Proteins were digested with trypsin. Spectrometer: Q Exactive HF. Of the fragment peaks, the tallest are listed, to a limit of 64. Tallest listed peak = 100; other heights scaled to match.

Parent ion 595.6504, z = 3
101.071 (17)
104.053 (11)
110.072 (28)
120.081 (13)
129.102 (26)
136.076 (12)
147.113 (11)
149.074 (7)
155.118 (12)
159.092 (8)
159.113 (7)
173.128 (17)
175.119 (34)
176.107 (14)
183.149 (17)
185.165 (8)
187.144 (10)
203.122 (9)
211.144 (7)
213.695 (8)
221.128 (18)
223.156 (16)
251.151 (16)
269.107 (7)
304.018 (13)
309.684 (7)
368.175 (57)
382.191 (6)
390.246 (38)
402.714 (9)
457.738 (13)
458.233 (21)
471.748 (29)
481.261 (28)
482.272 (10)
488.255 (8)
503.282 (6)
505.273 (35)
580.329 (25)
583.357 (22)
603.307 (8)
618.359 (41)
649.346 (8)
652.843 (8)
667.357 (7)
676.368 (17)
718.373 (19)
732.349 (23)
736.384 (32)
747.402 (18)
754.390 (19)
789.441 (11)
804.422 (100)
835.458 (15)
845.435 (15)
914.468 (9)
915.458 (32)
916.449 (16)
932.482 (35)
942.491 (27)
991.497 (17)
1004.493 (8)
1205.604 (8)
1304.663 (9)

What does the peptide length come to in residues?
16 residues in total.

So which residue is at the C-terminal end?
Arginine (R)

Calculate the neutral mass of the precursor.
Taking the proton mass 1.00728 off the m/z and then multiplying by 3 gives 1783.929 Da.

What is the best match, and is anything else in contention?
VMHIVSSVQGELDSKR [near certain, 99%]

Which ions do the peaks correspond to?
immonium Q 101.071
immonium M 104.053
immonium H 110.072
y1 175.119
a2 203.122
int(HI-CO) 223.156
int(HI) 251.151
int(MH) 269.107
y5++ 309.684
b3 368.175
int(MHI) 382.191
y3 390.246
y7++ 402.714
y8-H2O++ 457.738
y8-NH3++ 458.233
b4 481.261
y4-NH3 488.255
y4 505.273
b5 580.329
y11++ 603.307
y5 618.359
b6-H2O 649.346
y12++ 652.843
b6 667.357
b7-H2O 736.384
y6 747.402
b7 754.390
y7 804.422
b8-H2O 835.458
y8-H2O 914.468
y8-NH3 915.458
y8 932.482
y11 1205.604
y12 1304.663

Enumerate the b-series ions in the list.
b3, b4, b5, b6 and b7.